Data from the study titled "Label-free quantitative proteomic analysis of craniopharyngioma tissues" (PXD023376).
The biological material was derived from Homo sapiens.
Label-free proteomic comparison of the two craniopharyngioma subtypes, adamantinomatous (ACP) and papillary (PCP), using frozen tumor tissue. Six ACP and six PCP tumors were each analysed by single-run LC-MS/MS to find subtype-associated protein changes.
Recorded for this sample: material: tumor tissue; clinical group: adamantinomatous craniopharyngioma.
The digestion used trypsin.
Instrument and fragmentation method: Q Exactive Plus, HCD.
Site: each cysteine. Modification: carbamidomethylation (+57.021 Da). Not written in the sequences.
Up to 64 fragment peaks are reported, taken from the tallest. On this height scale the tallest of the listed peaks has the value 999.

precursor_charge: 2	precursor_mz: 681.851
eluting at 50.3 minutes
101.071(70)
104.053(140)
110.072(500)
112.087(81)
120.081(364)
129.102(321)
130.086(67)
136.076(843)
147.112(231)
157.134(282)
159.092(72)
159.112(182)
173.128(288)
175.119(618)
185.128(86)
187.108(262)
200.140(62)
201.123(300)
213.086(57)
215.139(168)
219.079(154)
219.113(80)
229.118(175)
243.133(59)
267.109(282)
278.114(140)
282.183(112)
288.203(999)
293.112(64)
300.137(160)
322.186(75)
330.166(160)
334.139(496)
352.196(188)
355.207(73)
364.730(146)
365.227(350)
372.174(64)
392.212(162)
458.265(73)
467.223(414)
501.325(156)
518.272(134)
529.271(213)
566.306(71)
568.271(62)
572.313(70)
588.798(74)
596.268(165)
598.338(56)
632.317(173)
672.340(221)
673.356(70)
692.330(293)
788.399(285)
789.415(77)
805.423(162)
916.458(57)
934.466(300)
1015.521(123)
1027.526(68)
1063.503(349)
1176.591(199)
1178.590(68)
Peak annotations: imm(H) (110.072) | y1-H2O (129.102) | y1-NH3 (130.086) | imm(Y) (136.076) | y1 (147.112) | a2 (159.112) | b2 (187.108) | b3-H2O (282.183) | internal-SLE (330.166) | internal-LEE (372.174) | y4 (392.212) | y5 (529.271) | y10++ (588.798) | y11++ (632.317) | y6 (692.330) | y7-NH3 (788.399) | y7 (805.423) | y8-H2O (916.458) | y8 (934.466) | y9 (1063.503) | y10 (1176.591)
Interpretation: VSLEEIYHGSTK
Confidence in the match: 0.99
Modified residues: none
Chemical formula: C60H95N15O21
Calculated mass: 1361.6827 Da
Share of listed intensity explained: 39%
Bonds covered: 9 of 11
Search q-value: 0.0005
From protein: DnaJ homolog subfamily B member 5 (DNAJB5, O75953)
Location: 177-188
Protein's organism: Homo sapiens
Residues whose order the peaks leave open: G9-T11